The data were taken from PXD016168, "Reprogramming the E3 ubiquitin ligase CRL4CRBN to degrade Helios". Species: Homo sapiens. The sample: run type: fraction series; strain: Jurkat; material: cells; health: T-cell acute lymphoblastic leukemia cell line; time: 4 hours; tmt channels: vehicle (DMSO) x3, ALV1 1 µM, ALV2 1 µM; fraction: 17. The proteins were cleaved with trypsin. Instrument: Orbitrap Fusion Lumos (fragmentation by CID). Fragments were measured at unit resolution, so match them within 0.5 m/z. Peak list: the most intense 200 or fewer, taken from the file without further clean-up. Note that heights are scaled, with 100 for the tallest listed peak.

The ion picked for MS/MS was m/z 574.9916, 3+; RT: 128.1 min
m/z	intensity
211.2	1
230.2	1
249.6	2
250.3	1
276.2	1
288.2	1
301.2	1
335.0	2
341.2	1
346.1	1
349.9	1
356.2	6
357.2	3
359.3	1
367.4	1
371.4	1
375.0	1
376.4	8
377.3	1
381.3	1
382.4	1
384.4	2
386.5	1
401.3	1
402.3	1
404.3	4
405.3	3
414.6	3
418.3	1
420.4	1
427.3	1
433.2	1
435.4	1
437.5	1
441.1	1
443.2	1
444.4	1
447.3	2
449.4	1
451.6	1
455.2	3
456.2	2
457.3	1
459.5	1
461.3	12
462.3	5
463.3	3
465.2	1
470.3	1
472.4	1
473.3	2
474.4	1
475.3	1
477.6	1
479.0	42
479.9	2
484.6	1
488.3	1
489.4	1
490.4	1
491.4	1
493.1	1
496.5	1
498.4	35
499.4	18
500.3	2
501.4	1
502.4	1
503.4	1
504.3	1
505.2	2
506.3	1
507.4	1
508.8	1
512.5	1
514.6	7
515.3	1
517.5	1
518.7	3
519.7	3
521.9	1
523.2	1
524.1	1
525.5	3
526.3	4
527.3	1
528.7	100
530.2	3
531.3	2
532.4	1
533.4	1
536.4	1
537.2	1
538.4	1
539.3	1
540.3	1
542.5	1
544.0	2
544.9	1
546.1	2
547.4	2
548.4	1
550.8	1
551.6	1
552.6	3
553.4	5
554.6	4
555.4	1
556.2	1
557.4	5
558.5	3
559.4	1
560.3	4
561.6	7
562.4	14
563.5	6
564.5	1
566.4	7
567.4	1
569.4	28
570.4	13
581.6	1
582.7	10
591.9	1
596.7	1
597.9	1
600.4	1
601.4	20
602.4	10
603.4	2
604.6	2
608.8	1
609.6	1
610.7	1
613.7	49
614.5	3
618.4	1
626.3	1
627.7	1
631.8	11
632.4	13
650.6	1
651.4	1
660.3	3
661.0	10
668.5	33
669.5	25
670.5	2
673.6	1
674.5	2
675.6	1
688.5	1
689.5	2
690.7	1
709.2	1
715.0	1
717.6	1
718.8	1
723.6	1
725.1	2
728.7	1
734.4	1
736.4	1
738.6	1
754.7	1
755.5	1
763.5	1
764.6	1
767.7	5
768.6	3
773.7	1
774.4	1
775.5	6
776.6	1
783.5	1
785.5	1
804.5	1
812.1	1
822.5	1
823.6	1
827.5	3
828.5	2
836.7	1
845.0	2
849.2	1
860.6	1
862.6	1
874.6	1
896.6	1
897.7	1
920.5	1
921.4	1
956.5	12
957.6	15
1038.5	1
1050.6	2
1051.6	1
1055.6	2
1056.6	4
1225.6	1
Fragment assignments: y4+ (498.4), y5+ (569.4), y6+ (668.5), y7+ (767.7), b4+ (601.4), b6+ (827.5), b7+ (956.5), b7++ (479.0), b8+ (1055.6), b8++ (528.7), b10++ (613.7), y5+ isotope (570.4), b4+ isotope (602.4), b6+ isotope (828.5)
ID: [+229.1629]-DGQAPEEVVAPLLR
Probability: 99%
Modified residues: a TMT 6/10/11-plex tag on the N-terminus
Cleavages seen: 6 of 13
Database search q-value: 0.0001
Source protein: Tubulin polyglutamylase complex subunit 1 (TPGS1, Q6ZTW0)
Residues: 153-166
Neutral mass: 1721.953 Da